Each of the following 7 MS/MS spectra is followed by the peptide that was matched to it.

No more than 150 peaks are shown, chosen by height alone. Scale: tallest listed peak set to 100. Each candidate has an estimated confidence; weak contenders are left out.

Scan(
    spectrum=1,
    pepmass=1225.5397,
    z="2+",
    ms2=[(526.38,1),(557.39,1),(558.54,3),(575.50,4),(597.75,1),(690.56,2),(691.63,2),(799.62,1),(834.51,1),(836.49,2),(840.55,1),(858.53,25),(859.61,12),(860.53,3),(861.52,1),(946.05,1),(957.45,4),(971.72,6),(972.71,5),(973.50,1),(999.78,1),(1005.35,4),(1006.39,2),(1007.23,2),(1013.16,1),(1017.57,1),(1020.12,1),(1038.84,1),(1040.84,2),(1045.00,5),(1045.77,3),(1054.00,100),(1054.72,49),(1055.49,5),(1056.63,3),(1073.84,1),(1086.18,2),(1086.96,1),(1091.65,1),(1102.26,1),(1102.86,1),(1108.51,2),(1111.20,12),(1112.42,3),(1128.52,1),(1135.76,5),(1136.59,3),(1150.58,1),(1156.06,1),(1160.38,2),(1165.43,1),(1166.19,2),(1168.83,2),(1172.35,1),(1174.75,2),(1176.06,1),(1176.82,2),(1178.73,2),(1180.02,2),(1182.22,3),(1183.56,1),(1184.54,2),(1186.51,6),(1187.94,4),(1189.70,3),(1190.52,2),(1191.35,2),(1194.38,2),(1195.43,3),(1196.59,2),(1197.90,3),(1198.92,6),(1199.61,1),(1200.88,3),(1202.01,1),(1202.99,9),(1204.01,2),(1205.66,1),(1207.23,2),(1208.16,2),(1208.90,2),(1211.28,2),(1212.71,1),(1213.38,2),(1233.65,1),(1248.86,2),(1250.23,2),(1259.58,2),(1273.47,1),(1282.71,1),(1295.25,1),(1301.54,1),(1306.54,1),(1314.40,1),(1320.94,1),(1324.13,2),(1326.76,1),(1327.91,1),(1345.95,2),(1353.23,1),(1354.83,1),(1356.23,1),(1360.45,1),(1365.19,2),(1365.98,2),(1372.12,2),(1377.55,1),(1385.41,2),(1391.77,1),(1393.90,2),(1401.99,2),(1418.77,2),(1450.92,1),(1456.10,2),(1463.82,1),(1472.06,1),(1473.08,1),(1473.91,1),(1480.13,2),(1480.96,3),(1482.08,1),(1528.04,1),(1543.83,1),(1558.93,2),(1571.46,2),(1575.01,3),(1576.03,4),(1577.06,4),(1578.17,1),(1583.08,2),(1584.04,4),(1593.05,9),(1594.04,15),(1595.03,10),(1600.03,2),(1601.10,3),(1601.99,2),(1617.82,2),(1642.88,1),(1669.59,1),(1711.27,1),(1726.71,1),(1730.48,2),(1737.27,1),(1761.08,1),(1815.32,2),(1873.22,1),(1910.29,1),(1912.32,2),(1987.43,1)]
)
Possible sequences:
1) DDNPPPSQQQQEDLPADQGGGEK (prob. 90%)
Modified residues: none
Monoisotopic mass: 2449.0630 Da
Intensity explained: 15%
Backbone bonds with an ion: 5 of 22
Assignments:
y6	575.50
y9	858.53
y10	971.72
y15	1600.03
y19^2+	1005.35
b14	1593.05
y6-17	558.54
b14-18	1575.01
b14-17	1576.03
y9 M+1	859.61
b14-17 M+1	1577.06

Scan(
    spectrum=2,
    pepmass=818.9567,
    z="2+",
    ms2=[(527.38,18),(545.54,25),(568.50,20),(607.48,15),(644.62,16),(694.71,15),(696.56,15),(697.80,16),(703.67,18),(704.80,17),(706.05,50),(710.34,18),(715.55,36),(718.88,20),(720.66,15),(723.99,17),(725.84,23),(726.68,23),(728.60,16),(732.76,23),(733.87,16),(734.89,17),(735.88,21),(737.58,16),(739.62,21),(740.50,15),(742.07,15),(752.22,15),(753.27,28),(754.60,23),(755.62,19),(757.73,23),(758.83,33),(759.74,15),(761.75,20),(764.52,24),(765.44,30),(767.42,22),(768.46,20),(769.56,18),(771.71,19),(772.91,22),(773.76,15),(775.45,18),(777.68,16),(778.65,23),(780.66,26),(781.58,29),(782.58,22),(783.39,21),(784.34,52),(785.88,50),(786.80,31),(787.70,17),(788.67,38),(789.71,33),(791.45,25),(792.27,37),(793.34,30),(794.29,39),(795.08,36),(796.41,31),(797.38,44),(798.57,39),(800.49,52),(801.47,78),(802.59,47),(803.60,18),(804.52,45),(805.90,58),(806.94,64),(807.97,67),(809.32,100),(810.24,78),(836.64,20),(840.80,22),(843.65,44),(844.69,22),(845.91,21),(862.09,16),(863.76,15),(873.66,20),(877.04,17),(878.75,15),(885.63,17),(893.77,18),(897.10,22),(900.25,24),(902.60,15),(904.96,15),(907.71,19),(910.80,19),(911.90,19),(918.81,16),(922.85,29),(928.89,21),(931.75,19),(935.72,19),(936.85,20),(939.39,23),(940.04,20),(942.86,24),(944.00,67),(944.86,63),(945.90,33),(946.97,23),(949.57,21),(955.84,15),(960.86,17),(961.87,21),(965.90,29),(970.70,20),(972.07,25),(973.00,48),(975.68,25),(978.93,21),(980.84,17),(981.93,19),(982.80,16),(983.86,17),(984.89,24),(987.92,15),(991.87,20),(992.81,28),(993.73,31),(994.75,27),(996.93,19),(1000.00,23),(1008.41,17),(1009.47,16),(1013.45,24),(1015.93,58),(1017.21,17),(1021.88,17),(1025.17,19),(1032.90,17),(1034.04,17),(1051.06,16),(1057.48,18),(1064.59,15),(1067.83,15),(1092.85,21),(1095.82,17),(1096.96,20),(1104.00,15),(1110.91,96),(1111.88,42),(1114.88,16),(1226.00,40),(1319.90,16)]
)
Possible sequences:
1) LIGQDPAVQAVADAIR (prob. 90%)
Modified residues: none
Monoisotopic mass: 1635.8944 Da
Intensity explained: 12%
Backbone bonds with an ion: 8 of 15
Assignments:
y5	545.54
y6	644.62
y7	715.55
y8	843.65
y9	942.86
y11	1110.91
y12	1226.00
y14^2+	706.05
b5	527.38
b10	993.73
b6-17	607.48
b10-18	975.68
y8 M+1	844.69
y11 M+1	1111.88

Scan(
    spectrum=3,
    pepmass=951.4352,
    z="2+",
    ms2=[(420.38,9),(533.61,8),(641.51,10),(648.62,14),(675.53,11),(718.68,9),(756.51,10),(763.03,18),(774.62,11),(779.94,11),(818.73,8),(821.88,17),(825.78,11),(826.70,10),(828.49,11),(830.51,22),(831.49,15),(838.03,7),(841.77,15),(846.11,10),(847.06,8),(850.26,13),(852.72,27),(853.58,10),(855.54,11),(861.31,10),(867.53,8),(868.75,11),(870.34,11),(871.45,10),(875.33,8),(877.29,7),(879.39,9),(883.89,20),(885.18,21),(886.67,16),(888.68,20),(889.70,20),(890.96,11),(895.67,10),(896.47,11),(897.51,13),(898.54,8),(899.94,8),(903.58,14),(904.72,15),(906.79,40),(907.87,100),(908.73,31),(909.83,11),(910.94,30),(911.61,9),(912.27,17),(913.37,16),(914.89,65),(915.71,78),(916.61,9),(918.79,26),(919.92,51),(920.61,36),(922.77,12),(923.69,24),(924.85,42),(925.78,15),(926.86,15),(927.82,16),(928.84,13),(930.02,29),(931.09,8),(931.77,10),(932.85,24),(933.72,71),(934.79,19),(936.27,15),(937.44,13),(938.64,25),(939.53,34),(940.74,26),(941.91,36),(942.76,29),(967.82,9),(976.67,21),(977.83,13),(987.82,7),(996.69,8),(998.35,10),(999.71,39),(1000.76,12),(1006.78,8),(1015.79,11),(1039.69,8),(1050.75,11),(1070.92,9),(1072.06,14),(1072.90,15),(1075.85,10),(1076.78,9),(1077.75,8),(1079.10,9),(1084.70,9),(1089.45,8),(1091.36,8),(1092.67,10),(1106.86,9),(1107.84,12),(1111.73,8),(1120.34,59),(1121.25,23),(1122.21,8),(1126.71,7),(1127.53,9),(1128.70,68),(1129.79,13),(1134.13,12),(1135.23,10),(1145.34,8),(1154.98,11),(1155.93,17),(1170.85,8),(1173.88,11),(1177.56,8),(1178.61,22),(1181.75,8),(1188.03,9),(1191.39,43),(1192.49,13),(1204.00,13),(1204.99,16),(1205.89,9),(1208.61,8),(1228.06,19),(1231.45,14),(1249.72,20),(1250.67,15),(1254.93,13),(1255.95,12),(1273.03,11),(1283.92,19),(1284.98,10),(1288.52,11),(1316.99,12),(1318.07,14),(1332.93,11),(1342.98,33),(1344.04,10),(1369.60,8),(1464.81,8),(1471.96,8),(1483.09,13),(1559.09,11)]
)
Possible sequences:
1) ELTSEDVEM[Oxidation]GFDITATK (prob. 90%)
Modified residues: oxidation on M9
Monoisotopic mass: 1900.8612 Da
Intensity explained: 14%
Backbone bonds with an ion: 10 of 16
Assignments:
y4	420.38
y5	533.61
y6	648.62
y8	852.72
y9	999.71
y10	1128.70
y12	1342.98
y13	1471.96
y14	1559.09
b6	675.53
b7	774.62
b8	903.58
b9	1050.75
b12	1369.60
y10-17	1111.73
b7-18	756.51
b10-18	1089.45
b13-18	1464.81
y8 M+1	853.58
y9 M+1	1000.76
y10 M+1	1129.79
y12 M+1	1344.04

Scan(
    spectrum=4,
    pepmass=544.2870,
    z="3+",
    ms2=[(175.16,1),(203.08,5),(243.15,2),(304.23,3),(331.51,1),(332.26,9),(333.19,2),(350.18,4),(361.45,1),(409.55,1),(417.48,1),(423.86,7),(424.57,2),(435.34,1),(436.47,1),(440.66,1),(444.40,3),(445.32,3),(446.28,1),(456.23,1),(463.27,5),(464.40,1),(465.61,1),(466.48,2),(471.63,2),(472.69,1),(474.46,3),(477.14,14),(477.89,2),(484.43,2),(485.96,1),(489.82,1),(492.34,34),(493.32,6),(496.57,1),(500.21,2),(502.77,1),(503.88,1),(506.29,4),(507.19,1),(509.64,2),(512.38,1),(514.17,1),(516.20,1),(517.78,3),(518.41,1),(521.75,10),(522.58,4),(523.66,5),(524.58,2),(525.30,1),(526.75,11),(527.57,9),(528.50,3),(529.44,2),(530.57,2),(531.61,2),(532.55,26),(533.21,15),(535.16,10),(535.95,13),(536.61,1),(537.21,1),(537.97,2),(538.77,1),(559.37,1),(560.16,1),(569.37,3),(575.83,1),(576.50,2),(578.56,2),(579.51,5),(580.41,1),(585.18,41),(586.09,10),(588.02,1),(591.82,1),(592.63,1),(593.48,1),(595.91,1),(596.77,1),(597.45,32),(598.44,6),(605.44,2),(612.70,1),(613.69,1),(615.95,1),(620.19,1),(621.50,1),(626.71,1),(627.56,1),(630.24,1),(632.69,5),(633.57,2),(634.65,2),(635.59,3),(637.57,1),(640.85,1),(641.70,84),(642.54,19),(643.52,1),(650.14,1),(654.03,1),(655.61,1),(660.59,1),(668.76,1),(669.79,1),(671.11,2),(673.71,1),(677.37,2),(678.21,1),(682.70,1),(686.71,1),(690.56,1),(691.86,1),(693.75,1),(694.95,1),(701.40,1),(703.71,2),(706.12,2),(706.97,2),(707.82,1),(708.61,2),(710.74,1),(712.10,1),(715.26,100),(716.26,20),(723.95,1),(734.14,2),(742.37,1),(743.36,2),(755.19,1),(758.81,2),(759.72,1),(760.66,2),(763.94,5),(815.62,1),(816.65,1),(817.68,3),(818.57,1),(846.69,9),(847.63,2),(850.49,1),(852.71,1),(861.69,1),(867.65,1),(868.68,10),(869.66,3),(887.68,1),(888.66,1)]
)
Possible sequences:
1) DSFINTTELNVHLK (prob. 99%)
Modified residues: none
Monoisotopic mass: 1629.8362 Da
Intensity explained: 37%
Backbone bonds with an ion: 3 of 13
Assignments:
y10^2+	585.18
y11^2+	641.70
y12^2+	715.26
b2	203.08
b3	350.18
b4	463.27
b3-18	332.26
y8^2+ or y12^3+	477.14
b4 M+1	464.40

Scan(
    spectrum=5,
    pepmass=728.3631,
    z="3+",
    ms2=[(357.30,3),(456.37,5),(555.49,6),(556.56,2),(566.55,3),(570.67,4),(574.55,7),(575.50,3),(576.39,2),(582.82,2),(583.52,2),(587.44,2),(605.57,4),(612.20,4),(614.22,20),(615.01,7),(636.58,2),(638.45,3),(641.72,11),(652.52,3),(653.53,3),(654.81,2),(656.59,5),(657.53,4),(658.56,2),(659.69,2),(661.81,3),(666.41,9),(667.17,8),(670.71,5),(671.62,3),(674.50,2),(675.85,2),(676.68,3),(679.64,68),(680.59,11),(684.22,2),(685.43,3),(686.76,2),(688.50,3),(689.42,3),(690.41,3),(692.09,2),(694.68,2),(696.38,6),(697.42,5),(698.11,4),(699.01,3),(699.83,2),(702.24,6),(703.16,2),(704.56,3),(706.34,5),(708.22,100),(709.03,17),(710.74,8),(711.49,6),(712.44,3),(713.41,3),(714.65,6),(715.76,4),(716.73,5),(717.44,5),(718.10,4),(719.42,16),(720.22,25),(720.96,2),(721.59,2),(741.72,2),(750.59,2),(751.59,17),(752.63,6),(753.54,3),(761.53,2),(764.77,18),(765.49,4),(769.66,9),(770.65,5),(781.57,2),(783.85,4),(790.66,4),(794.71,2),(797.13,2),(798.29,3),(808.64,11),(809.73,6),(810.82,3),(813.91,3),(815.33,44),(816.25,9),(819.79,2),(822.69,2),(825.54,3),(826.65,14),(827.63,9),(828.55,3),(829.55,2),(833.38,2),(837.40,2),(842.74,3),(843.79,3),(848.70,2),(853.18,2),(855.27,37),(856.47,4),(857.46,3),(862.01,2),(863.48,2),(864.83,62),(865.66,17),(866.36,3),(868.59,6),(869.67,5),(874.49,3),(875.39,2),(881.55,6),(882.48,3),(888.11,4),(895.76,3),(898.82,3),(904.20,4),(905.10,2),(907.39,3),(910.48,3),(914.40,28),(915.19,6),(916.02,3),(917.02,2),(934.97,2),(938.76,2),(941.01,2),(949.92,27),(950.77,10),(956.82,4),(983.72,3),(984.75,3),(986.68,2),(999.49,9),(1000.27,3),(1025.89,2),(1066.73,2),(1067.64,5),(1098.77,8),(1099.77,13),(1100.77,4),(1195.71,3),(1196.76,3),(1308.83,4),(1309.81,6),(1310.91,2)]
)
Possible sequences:
1) GEVAVVTIGPEHGFGDVDTQR (prob. 99%)
Modified residues: none
Monoisotopic mass: 2182.0655 Da
Intensity explained: 39%
Backbone bonds with an ion: 8 of 20
Assignments:
y12^2+	679.64
y13^2+	708.22
y14^2+	764.77
y15^2+	815.33
y16^2+	864.83
y17^2+	914.40
y18^2+	949.92
y19^2+	999.49
y19^3+	666.41
b8	769.66
b9	826.65
b8 M+1	770.65
b9 M+1	827.63

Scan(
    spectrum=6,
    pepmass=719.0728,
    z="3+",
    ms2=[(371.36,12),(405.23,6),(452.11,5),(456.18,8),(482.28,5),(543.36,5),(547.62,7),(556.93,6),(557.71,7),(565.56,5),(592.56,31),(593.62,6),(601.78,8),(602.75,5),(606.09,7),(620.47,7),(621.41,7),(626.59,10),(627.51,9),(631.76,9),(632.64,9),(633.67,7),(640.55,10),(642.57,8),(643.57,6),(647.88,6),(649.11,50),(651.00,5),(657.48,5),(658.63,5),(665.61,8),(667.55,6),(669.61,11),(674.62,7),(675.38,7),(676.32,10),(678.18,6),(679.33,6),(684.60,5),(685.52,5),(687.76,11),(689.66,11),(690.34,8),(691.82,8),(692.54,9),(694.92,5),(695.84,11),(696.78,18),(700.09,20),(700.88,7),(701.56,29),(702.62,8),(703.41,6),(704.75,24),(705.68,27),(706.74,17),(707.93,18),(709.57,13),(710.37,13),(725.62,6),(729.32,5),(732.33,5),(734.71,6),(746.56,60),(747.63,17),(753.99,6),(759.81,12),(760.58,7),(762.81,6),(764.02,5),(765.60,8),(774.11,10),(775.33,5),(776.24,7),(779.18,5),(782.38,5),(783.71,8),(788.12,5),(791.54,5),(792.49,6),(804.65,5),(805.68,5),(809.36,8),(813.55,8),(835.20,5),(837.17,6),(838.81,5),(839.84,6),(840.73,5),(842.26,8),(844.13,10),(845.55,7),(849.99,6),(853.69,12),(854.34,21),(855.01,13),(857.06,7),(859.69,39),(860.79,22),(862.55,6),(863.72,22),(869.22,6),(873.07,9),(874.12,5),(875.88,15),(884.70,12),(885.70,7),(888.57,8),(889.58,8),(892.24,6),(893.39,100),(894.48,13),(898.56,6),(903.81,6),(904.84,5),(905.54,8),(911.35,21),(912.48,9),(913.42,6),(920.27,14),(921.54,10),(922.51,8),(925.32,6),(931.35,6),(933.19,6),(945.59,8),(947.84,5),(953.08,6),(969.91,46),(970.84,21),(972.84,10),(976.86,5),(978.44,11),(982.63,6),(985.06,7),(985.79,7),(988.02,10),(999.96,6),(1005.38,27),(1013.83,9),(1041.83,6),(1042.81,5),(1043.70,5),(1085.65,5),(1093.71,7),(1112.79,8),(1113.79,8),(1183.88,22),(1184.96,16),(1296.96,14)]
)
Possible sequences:
1) LSGLPPETVFAALLNDSLVAK (prob. 99%)
Modified residues: none
Monoisotopic mass: 2154.1936 Da
Intensity explained: 38%
Backbone bonds with an ion: 14 of 20
Assignments:
y6	632.64
y7	746.56
y8	859.69
y9	972.84
y10	1043.70
y12^2+	631.76
y17^2+	893.39
y19^2+	978.44
b4	371.36
b6	565.56
b10	1041.83
b11	1112.79
b12	1183.88
b12^2+	592.56
b13	1296.96
b13^2+	649.11
b14^2+	705.68
b17^2+	863.72
b18^2+	920.27
b19^2+	969.91
b20^2+	1005.38
b14-18^2+	696.78
b18-18^2+	911.35
y7 M+1	747.63
y8 M+1	860.79
b12 M+1	1184.96

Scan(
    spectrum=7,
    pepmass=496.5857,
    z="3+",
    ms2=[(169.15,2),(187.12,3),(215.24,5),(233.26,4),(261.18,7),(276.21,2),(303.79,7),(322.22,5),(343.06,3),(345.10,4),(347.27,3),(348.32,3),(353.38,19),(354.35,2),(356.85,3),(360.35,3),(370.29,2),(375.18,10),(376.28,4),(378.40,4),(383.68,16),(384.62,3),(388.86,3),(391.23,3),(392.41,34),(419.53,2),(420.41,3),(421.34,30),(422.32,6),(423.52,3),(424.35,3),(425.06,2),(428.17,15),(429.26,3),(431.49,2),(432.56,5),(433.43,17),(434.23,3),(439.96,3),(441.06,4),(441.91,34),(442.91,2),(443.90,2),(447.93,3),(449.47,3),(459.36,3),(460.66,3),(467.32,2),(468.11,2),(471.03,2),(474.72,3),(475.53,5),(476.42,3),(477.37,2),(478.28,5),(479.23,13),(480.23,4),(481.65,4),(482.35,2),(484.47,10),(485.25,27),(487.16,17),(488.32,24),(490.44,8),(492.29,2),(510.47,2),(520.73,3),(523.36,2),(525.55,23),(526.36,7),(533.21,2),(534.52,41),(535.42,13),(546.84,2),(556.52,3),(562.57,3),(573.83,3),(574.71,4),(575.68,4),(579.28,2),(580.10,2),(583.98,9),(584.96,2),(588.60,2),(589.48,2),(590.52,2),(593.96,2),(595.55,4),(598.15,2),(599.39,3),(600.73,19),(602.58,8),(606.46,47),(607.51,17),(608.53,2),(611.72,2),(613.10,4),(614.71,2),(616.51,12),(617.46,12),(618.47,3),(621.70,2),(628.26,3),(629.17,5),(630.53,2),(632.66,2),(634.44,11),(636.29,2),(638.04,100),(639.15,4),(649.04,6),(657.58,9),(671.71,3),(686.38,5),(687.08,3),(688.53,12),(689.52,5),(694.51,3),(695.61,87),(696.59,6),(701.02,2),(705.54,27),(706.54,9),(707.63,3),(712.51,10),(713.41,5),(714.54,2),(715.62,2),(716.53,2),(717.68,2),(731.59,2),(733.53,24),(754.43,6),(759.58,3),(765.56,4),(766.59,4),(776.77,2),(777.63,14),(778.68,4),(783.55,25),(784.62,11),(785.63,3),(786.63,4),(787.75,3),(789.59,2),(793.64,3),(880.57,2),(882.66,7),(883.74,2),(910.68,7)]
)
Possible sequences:
1) EHFANLAVNAVM[Oxidation]R (prob. 99%)
Modified residues: oxidation on M12
Monoisotopic mass: 1486.7351 Da
Intensity explained: 34%
Backbone bonds with an ion: 8 of 12
Assignments:
y3	421.34
y5	606.46
y6	705.54
y6^2+	353.38
b4	485.25
b5	599.39
b6	712.51
b7	783.55
b7^2+	392.41
b8	882.66
b8^2+	441.91
b10^2+	534.52
b11^2+	583.98
b12^2+	657.58
b10-18^2+	525.55
y3 M+1	422.32
y5 M+1	607.51
y6 M+1	706.54
b6 M+1	713.41
b7 M+1	784.62
b8 M+1	883.74

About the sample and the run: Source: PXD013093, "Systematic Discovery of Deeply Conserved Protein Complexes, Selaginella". The specimen is from Selaginella moellendorffii. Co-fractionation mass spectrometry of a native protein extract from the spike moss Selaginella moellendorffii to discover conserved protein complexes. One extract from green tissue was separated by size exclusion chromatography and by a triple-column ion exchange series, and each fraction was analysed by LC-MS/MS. Enzyme: trypsin. Analysis was carried out on Orbitrap Fusion Lumos. Fragment m/z values are accurate only to about 0.5.